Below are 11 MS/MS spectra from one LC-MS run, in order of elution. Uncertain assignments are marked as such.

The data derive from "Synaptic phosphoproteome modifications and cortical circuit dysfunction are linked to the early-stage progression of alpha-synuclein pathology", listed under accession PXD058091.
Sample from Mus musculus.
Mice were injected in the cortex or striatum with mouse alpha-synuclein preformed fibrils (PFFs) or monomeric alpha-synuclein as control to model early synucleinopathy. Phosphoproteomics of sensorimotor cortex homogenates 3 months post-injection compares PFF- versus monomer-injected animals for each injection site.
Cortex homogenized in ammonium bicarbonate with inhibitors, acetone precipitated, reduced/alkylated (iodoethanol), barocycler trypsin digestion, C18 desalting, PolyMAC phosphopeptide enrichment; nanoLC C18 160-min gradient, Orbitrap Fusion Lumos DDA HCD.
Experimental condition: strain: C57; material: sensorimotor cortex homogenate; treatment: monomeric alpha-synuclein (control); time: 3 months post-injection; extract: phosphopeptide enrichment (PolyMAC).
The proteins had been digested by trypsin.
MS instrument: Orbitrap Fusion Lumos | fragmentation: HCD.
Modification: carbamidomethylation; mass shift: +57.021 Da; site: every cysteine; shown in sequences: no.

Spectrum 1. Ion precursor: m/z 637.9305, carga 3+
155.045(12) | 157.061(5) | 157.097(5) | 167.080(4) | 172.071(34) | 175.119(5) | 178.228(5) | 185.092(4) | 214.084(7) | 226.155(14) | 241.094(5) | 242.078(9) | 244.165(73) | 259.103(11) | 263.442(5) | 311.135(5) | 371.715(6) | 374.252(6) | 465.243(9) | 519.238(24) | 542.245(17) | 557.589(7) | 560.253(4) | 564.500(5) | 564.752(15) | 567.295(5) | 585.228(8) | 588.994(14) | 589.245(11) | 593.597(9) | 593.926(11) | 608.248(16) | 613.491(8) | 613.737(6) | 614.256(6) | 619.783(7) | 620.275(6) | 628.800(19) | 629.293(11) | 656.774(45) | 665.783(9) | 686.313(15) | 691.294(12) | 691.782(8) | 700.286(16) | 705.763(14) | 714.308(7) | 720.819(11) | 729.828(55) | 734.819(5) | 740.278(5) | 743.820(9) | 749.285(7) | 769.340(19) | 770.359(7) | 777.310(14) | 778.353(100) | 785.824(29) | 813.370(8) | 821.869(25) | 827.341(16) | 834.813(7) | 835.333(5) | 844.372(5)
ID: GNSPSDES(+79.97)EERERDPK
Probability correct: 99%
Modifications: phosphorylation on S8 | Cleavages seen: 4 of 15 | Observed mass: 1910.770 Da | Order not shown by the fragments: G1-N2, P4-E9, E10-D14, P15-K16
Matched peaks: 244.165 y2+ +PK | 465.243 y7++ | 827.341 y13++ | 172.071 b2+ +GN | 259.103 b3+ +S | 834.813 b14++ | 226.155 y2-H2O+ | 628.800 y10-H3PO4++ | 686.313 y11-H3PO4++ | 729.828 y12-H3PO4++ | 778.353 y13-H3PO4++ | 821.869 y14-H3PO4++ | 155.045 b2-NH3+ | 241.094 b3-H2O+ | 242.078 b3-NH3+ | 785.824 b14-H3PO4++ | 157.097 internal-SP-CO | 167.080 internal-SP-H2O | 185.092 internal-SP

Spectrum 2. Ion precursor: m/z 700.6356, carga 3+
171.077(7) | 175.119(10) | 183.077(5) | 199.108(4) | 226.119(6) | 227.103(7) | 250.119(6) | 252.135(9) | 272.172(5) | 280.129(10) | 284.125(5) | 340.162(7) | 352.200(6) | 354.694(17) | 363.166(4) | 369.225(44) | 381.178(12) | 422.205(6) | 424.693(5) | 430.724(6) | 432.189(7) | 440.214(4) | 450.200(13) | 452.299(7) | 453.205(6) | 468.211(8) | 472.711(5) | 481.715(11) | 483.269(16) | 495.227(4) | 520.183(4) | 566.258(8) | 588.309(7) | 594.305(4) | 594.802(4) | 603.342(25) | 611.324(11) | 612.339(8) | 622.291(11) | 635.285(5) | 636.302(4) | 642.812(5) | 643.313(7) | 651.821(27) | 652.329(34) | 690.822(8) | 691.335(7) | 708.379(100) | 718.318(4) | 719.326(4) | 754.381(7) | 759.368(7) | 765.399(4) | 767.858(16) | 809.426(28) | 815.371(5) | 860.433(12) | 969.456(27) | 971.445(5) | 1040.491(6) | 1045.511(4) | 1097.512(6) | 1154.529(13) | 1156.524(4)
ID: (+42.01)-AS(+79.97)PTSPGPEGGACTPQNPPR
Probability correct: 90%
Other candidates: (+42.01)-ASPTS(+79.97)PGPEGGACTPQNPPR (prob. 5%)
Modifications: acetylation on the N-terminus and phosphorylation on S2 | Cleavages seen: 14 of 19 | Observed mass: 2098.885 Da | Order not shown by the fragments: A1-S5, P8-E9
Matched peaks under the best match: 175.119 y1+ +R | 272.172 y2+ +P | 369.225 y3+ +P | 483.269 y4+ +N | 611.324 y5+ +Q | 708.379 y6+ +P | 354.694 y6++ | 809.426 y7+ +T | 969.456 y8+ +C | 1040.491 y9+ +A | 1097.512 y10+ +G | 1154.529 y11+ +G | 690.822 y13++ +PE | 719.326 y14++ +G | 767.858 y15++ +P | 352.200 y3-NH3+ | 594.305 y5-NH3+ | 183.077 b2-H3PO4+ | 280.129 b3-H3PO4+ | 381.178 b4-H3PO4+ | 468.211 b5-H3PO4+ | 622.291 b7-H3PO4+ | 199.108 internal-PT | 226.119 internal-PQ | 227.103 internal-PE | 252.135 internal-PGP | 284.125 internal-GPE | 340.162 internal-PQN | 440.214 internal-PTSPG

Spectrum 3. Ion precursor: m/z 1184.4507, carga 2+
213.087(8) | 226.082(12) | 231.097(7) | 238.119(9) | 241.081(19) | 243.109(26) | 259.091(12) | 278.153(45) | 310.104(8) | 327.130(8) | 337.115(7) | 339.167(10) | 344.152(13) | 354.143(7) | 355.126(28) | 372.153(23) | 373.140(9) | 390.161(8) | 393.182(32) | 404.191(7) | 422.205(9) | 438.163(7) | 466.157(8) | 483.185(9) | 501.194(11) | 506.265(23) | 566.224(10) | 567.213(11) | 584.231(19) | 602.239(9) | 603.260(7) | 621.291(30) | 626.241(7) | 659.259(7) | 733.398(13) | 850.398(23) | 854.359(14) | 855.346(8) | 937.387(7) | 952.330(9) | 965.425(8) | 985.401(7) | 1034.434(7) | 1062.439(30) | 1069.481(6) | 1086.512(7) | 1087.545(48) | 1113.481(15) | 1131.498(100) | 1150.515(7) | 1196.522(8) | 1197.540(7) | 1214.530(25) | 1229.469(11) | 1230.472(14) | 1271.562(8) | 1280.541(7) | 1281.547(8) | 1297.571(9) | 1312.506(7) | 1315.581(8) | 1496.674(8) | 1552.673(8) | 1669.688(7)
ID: EENQTGPTTT(+79.97)PS(+79.97)DTQDLDMK
Probability correct: 85%
Other candidates: EENQTGPT(+79.97)TTPS(+79.97)DTQDLDMK (prob. 5%)
Modifications: phosphorylation on T10 and phosphorylation on S12 | Cleavages seen: 12 of 19 | Observed mass: 2366.887 Da | Order not shown by the fragments: P7-T10, P11-S12, T14-Q15, M19-K20
Matched peaks under the best match: 278.153 y2+ +MK | 393.182 y3+ +D | 506.265 y4+ +L | 621.291 y5+ +D | 850.398 y7+ +TQ | 965.425 y8+ +D | 1229.469 y10+ +PS(+79.97) | 259.091 b2+ +EE | 373.140 b3+ +N | 501.194 b4+ +Q | 602.239 b5+ +T | 659.259 b6+ +G | 1034.434 y9-H3PO4+ | 1131.498 y10-H3PO4+ | 1312.506 y11-H3PO4+ | 241.081 b2-H2O+ | 355.126 b3-H2O+ | 483.185 b4-H2O+ | 584.231 b5-H2O+ | 231.097 a2+ | 243.109 internal-NQ | 354.143 internal-ENQ-H2O | 372.153 internal-ENQ | 1230.472 y10+ 13C

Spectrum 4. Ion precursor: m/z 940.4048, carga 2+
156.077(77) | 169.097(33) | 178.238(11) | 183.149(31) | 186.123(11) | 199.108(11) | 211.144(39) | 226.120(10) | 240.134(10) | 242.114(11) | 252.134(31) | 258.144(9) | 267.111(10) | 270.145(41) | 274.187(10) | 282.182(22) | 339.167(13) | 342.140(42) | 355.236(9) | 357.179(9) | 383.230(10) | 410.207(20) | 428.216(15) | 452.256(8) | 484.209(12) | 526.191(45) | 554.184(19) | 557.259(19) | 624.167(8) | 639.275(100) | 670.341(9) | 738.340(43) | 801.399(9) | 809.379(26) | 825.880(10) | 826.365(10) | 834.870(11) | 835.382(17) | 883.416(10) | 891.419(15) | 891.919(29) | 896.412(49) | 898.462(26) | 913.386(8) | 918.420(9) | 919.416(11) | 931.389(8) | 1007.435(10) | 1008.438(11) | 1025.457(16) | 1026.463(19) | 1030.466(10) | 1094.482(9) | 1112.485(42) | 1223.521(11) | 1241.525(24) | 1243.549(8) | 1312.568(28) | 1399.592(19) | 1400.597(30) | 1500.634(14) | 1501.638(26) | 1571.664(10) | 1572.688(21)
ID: LPATSAESESAVIS(+79.97)DGEH
Probability correct: 99%
Modifications: phosphorylation on S14 | Cleavages seen: 7 of 17 | Observed mass: 1878.795 Da | Order not shown by the fragments: L1-P2, S5-E7, S8-I13, S14-D15, G16-E17
Matched peaks: 156.077 y1+ +H | 342.140 y3+ +GE | 624.167 y5+ +S(+79.97)D | 211.144 b2+ +LP | 282.182 b3+ +A | 383.230 b4+ +T | 670.341 b7+ +SAE | 267.111 y2-H2O+ | 526.191 y5-H3PO4+ | 639.275 y6-H3PO4+ | 738.340 y7-H3PO4+ | 809.379 y8-H3PO4+ | 896.412 y9-H3PO4+ | 1025.457 y10-H3PO4+ | 1112.485 y11-H3PO4+ | 1241.525 y12-H3PO4+ | 1312.568 y13-H3PO4+ | 1399.592 y14-H3PO4+ | 1500.634 y15-H3PO4+ | 834.870 y17-H3PO4++ | 183.149 a2+ | 355.236 a4+ | 891.419 p-H3PO4++ | 931.389 p-H2O++ | 169.097 internal-PA | 240.134 internal-SAV-H2O | 252.134 internal-PAT-H2O | 258.144 internal-SAV | 270.145 internal-PAT | 357.179 internal-PATS | 428.216 internal-PATSA | 557.259 internal-PATSAE | 891.919 p-H3PO4++ 13C | 1026.463 y10-H3PO4+ 13C | 1400.597 y14-H3PO4+ 13C | 1501.638 y15-H3PO4+ 13C

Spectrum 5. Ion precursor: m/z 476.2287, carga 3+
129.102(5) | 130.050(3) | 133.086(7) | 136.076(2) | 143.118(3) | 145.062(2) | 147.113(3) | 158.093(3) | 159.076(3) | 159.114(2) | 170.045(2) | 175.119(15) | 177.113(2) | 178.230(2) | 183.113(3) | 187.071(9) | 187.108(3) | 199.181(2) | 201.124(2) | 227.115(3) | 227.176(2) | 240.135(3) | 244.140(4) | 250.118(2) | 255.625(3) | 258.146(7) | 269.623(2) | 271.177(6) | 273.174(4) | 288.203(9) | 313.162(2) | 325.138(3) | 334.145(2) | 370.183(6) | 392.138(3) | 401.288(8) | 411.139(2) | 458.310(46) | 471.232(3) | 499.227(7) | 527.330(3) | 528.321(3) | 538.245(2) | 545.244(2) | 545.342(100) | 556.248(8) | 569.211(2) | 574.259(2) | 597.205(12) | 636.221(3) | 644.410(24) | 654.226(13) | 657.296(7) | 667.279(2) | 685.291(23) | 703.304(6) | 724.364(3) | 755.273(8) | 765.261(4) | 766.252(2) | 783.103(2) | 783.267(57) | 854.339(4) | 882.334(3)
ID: SRS(+79.97)GEGEVSGLLR
Probability correct: 98%
Modifications: phosphorylation on S3 | Cleavages seen: 10 of 12 | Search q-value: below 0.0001 | Observed mass: 1425.664 Da | Order not shown by the fragments: S1-R2, G4-E5
Matched peaks: 175.119 y1+ +R | 288.203 y2+ +L | 401.288 y3+ +L | 458.310 y4+ +G | 545.342 y5+ +S | 273.174 y5++ | 644.410 y6+ +V | 244.140 b2+ +SR | 411.139 b3+ +S(+79.97) | 597.205 b5+ +GE | 654.226 b6+ +G | 783.267 b7+ +E | 392.138 b7++ | 882.334 b8+ +V | 158.093 y1-NH3+ | 271.177 y2-NH3+ | 527.330 y5-H2O+ | 227.115 b2-NH3+ | 313.162 b3-H3PO4+ | 370.183 b4-H3PO4+ | 499.227 b5-H3PO4+ | 250.118 b5-H3PO4++ | 556.248 b6-H3PO4+ | 636.221 b6-H2O+ | 685.291 b7-H3PO4+ | 765.261 b7-H2O+ | 569.211 a5+ | 755.273 a7+ | 854.339 a8+ | 145.062 internal-SG | 159.076 internal-GE-CO | 159.114 internal-VS-CO | 187.071 internal-GE | 187.108 internal-VS | 199.181 internal-LL-CO | 227.176 internal-LL | 240.135 internal-SGL-H2O | 258.146 internal-SGL

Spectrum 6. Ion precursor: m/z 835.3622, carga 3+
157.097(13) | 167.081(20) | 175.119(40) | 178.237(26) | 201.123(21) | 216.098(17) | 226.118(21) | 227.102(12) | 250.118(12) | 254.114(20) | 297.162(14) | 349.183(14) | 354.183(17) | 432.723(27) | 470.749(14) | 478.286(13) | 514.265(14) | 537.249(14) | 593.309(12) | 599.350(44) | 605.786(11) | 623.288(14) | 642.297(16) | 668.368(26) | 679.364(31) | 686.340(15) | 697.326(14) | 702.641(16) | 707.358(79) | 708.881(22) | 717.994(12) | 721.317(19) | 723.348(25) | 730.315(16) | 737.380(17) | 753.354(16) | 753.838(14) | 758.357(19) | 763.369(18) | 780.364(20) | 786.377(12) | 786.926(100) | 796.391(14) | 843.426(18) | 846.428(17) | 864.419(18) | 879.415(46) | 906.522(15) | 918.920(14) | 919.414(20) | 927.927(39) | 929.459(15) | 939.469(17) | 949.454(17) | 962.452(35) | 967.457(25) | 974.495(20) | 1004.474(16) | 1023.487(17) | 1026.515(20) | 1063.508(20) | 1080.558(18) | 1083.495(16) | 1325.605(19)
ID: LSTT(+79.97)PS(+79.97)PTNSLHEDGVDDFRR
Probability correct: 70%
Other candidates: LST(+79.97)TPS(+79.97)PTNSLHEDGVDDFRR (prob. 10%); LS(+79.97)TTPS(+79.97)PTNSLHEDGVDDFRR (prob. 5%)
Observed mass: 2503.065 Da
Matched peaks under the best match: 175.119 y1+ +R | 478.286 y3+ +FR | 593.309 y4+ +D | 297.162 y4++ | 864.419 y7+ +GVD | 432.723 y7++ | 623.288 y10++ +HED | 723.348 y12++ +SL | 780.364 y13++ +N | 879.415 y15++ +PT | 201.123 b2+ +LS | 846.428 y7-H2O+ | 962.452 y17-H3PO4++

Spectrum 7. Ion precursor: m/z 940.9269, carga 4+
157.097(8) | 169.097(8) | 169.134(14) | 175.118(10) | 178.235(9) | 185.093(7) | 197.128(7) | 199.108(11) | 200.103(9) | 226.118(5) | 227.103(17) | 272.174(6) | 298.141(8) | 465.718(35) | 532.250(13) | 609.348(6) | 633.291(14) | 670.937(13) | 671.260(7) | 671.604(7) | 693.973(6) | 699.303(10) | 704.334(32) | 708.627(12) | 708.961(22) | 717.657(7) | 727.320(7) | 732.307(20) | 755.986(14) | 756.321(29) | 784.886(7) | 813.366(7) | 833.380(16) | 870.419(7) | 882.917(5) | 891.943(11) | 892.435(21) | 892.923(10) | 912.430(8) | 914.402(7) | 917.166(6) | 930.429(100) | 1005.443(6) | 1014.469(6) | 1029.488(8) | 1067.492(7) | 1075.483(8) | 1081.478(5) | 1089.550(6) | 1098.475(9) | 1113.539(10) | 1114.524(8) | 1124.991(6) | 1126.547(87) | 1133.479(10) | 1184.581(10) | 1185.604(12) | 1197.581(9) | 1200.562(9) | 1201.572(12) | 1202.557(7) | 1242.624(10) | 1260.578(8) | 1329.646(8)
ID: SPSSS(+79.97)PSSSAPEPQHSEHNLAAVAQAPVPEATGGAGDR
Probability correct: 35%
Other candidates: SPSSSPS(+79.97)SSAPEPQHSEHNLAAVAQAPVPEATGGAGDR (prob. 10%); SPSSSPSSS(+79.97)APEPQHSEHNLAAVAQAPVPEATGGAGDR (prob. 10%); SPSS(+79.97)SPSSSAPEPQHSEHNLAAVAQAPVPEATGGAGDR (prob. 10%); none of these (prob. 35%)
Observed mass: 3759.678 Da
Matched peaks under the best match: 175.118 y1+ +R | 532.250 y6+ | 633.291 y7+ +T | 704.334 y8+ +A | 833.380 y9+ +E | 930.429 y10+ +P | 465.718 y10++ | 1029.488 y11+ +V | 1126.547 y12+ +P | 1197.581 y13+ +A | 185.093 b2+ +SP | 670.937 b19+++ | 708.627 b20+++ +L | 732.307 b21+++ +A | 1133.479 b22++ +A | 755.986 b22+++ | 912.430 y10-H2O+ | 699.303 b8-H3PO4+ | 157.097 a2+ | 169.097 internal-AP | 169.134 internal-PV-CO | 197.128 internal-PV | 199.108 internal-PE-CO | 200.103 internal-AQ | 226.118 internal-PQ | 227.103 internal-PE | 298.141 internal-APE | 708.961 b20+++ 13C | 756.321 b22+++ 13C

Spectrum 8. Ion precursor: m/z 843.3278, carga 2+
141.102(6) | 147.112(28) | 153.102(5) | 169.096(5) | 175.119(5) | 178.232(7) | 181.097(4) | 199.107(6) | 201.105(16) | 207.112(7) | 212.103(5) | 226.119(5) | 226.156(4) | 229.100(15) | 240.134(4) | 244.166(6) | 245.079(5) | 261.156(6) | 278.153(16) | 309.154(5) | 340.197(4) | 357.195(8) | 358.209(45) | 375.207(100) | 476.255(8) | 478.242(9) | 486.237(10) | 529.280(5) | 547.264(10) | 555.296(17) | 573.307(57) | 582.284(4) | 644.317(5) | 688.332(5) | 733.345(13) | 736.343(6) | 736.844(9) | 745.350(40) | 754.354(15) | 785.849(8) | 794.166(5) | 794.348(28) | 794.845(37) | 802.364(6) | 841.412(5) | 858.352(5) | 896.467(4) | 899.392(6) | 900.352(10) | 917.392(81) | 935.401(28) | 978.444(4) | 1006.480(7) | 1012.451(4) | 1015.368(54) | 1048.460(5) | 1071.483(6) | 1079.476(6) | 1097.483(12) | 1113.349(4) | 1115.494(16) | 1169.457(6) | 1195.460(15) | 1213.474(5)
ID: SFSRS(+79.97)WS(+79.97)DPTPMK
Probability correct: 85%
Other candidates: S(+79.97)FSRSWS(+79.97)DPTPMK (prob. 5%)
Modifications: phosphorylation on S5 and phosphorylation on S7 | Cleavages seen: 7 of 12 | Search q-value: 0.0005 | Observed mass: 1684.641 Da | Order not shown by the fragments: S1-R4, S5-S7
Matched peaks under the best match: 147.112 y1+ +K | 278.153 y2+ +M | 375.207 y3+ +P | 476.255 y4+ +T | 573.307 y5+ +P | 688.332 y6+ +D | 478.242 b4+ | 1113.349 b8+ | 357.195 y3-H2O+ | 555.296 y5-H2O+ | 547.264 b5-H3PO4+ | 733.345 b6-H3PO4+ | 900.352 b7-H3PO4+ | 1015.368 b8-H3PO4+ | 1213.474 b10-H3PO4+ | 207.112 a2+ | 181.097 internal-PT-H2O | 199.107 internal-PT | 201.105 internal-PM-CO | 229.100 internal-PM

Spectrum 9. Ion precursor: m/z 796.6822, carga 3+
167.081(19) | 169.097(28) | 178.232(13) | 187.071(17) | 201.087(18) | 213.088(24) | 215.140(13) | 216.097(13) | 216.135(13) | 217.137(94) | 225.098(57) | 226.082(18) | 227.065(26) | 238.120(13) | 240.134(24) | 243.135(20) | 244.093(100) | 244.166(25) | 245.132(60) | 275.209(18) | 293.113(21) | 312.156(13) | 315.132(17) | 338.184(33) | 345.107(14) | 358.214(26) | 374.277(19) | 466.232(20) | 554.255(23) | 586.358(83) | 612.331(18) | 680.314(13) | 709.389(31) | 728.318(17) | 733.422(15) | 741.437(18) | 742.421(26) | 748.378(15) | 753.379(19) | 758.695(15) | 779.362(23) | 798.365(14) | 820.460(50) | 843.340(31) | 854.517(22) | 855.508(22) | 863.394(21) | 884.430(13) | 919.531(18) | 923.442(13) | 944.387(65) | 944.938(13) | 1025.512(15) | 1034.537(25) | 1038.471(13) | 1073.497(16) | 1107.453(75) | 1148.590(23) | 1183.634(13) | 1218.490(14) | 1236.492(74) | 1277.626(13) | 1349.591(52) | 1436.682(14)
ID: DQAGEYECSAENDVSFPDVKK
Probability correct: 99%
Modifications: only the fixed ones | Cleavages seen: 12 of 20 | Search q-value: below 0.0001 | Observed mass: 2387.025 Da | Order not shown by the fragments: D1-Q2, G4-E7, C8-A10, P17-D18
Matched peaks: 275.209 y2+ +KK | 374.277 y3+ +V | 586.358 y5+ +PD | 733.422 y6+ +F | 820.460 y7+ +S | 919.531 y8+ +V | 1034.537 y9+ +D | 1148.590 y10+ +N | 1277.626 y11+ +E | 798.365 y14++ +CSA | 244.093 b2+ +DQ | 315.132 b3+ +A | 358.214 y6-H2O++ | 226.082 b2-H2O+ | 227.065 b2-NH3+ | 216.097 a2+ | 312.156 internal-PDV
Likely also present: MLLEYTDSSYDEK (2+), giving 245.132 b2+ | 843.340 y7+ | 944.387 y8+ | 1107.453 y9+ | 1236.492 y10+

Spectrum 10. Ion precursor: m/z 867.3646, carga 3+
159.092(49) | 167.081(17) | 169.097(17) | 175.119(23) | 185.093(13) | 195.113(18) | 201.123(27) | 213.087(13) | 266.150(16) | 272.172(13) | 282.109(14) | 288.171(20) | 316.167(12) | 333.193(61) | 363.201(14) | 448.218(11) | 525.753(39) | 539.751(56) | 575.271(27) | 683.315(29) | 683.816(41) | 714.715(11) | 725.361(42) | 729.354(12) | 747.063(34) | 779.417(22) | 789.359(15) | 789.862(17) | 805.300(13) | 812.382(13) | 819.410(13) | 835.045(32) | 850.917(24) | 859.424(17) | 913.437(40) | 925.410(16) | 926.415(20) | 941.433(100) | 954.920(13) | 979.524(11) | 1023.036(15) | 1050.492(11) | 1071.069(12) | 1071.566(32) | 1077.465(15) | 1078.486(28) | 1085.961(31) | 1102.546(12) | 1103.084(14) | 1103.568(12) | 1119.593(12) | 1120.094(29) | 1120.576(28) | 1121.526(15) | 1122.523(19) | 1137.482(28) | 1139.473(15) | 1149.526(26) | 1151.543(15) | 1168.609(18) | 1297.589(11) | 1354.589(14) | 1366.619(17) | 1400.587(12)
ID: DLQRPDSEHAFS(+79.97)PDSENFDWK
Probability correct: 90%
Modifications: phosphorylation on S12 | Cleavages seen: 9 of 20 | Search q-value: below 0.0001 | Observed mass: 2599.072 Da | Order not shown by the fragments: D1-D6, F11-S12, P13-D14, S15-F18, W20-K21
Matched peaks: 333.193 y2+ +WK | 448.218 y3+ +D | 925.410 y7+ | 1137.482 y9+ +PD | 725.361 b6+ | 812.382 b7+ +S | 941.433 b8+ +E | 1078.486 b9+ +H | 539.751 b9++ | 1149.526 b10+ +A | 575.271 b10++ | 316.167 y2-NH3+ | 683.315 b12-H3PO4++ | 789.359 b14-H3PO4++ | 201.123 a2+ | 913.437 a8+ | 1050.492 a9+ | 159.092 immonium W | 683.816 b12-H3PO4++ 13C | 789.862 b14-H3PO4++ 13C

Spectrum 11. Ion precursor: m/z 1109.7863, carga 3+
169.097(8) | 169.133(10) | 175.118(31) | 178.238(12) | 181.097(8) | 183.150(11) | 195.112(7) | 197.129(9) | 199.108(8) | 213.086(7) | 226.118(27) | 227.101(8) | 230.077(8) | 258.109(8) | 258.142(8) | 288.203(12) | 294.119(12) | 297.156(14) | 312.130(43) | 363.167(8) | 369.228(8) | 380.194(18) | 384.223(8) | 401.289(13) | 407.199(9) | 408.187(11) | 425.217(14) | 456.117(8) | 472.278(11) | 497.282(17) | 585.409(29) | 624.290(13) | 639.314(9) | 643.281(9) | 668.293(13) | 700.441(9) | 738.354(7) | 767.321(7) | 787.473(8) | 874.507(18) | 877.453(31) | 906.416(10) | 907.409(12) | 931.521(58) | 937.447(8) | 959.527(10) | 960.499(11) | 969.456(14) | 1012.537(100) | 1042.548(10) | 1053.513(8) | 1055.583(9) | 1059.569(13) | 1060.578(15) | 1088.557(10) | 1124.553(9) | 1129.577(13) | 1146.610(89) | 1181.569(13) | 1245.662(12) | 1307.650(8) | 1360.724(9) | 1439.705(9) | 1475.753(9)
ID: QNS(+79.97)LNDECCQS(+79.97)DLEDNVSQGSSDALLLR
Probability correct: 90%
Modifications: phosphorylation on S3 and phosphorylation on S11 | Cleavages seen: 11 of 27 | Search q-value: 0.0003 | Observed mass: 3326.337 Da | Order not shown by the fragments: Q1-N16, A24-L25
Matched peaks: 175.118 y1+ +R | 288.203 y2+ +L | 401.289 y3+ +L | 585.409 y5+ +AL | 700.441 y6+ +D | 787.473 y7+ +S | 874.507 y8+ +S | 931.521 y9+ +G | 1059.569 y10+ +Q | 1146.610 y11+ +S | 1245.662 y12+ +V | 1042.548 y10-NH3+ | 1129.577 y11-NH3+ | 312.130 b3-H3PO4+ | 425.217 b4-H3PO4+ | 1060.578 y10+ 13C